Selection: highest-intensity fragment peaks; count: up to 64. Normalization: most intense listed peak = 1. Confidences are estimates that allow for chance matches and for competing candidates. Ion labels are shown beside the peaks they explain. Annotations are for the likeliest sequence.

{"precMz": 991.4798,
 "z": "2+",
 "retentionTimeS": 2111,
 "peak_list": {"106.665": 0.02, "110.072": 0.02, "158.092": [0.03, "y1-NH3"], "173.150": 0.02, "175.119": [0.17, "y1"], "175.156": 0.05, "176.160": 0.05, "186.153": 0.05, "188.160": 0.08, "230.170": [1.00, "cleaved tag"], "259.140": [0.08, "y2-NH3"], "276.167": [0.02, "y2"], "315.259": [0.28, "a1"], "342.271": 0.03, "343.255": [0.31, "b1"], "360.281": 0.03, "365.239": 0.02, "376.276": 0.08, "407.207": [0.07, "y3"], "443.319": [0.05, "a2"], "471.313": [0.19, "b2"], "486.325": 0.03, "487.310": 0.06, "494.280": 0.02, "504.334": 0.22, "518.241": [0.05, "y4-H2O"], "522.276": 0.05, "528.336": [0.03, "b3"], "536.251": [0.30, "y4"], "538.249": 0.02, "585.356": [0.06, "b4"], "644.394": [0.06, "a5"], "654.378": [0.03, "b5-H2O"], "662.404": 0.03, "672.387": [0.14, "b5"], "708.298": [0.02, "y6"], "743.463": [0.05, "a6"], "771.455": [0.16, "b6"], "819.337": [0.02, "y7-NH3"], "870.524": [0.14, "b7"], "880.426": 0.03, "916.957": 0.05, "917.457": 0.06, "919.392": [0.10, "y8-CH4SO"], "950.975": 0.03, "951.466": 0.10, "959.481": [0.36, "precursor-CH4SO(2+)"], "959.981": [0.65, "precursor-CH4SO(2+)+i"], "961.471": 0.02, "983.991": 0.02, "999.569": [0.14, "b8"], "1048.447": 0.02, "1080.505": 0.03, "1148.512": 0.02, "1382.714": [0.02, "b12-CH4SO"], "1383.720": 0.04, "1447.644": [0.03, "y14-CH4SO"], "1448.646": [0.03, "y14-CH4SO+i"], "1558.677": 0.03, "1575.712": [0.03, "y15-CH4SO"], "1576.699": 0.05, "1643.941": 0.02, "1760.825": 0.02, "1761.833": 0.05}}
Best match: [+229.1629]-IQGGSVVEM[+15.9949]QGDEMTR
Probability correct: 99%
Molecular formula: C77[13C]4H137N22[15N]O30S2
Monoisotopic mass: 1980.9448 Da
Bond coverage: 13 of 15
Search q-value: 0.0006
From protein: Isocitrate dehydrogenase [NADP] cytoplasmic (Idh1, O88844)
Residues: 5-20
Taxon: Mus musculus
Neutral mass: 1980.945 Da
Stretches of unproven order: M9-Q10, G11-D12

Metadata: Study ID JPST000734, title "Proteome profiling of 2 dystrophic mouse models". Derived from Mus musculus. Recorded for this sample: strain: C57BL/6 background; material: tibialis anterior muscle; health: mixed: healthy and Duchenne muscular dystrophy models; multiplexed genotypes: wild type, mdx, mdx52 (3 mice each); fraction: IEF fraction 24. Cleaved with trypsin. Precursors were fragmented using HCD; instrument: Q Exactive.